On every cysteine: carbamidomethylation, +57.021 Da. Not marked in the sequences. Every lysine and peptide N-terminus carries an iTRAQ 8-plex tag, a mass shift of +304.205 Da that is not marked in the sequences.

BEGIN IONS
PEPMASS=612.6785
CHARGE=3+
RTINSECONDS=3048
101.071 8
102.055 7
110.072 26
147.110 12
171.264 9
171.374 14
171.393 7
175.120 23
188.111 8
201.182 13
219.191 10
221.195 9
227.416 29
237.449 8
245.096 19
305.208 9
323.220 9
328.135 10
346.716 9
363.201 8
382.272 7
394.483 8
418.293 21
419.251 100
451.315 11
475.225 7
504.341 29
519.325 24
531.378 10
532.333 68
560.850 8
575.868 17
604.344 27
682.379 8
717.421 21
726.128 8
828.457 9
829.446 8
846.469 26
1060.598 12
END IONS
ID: NIPM[Oxidation]TLELLQSTR
Certainty: confident
Could also be: none
Chemical formula: C72[13C]7H138N21[15N]O25S; Calculated monoisotopic mass: 1835.0129 Da; Mass error: +0.4 ppm; Cleavages seen: 8 of 12; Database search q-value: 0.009; Precursor neutral mass: 1835.014 Da; Stretches of unproven order: P3-M4, T5-L6, L9-Q10, S11-T12
Ion assignments:
ion	m/z
b1+	419.251
b2+	532.333
a2+	504.341
y5+	604.344
y7+	846.469
y1+	175.120
y6+	717.421
PM[Oxidation] internal	245.096
y9+	1060.598
y7-H2O+	828.457
y3+	363.201
imm Q	101.071
y7-NH3+	829.446
imm E	102.055

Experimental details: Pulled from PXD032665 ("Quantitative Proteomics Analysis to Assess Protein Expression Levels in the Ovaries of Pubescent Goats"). The sample analysed here came from Capra hircus. Protease used: trypsin. Instrument for these spectra: Q Exactive HF.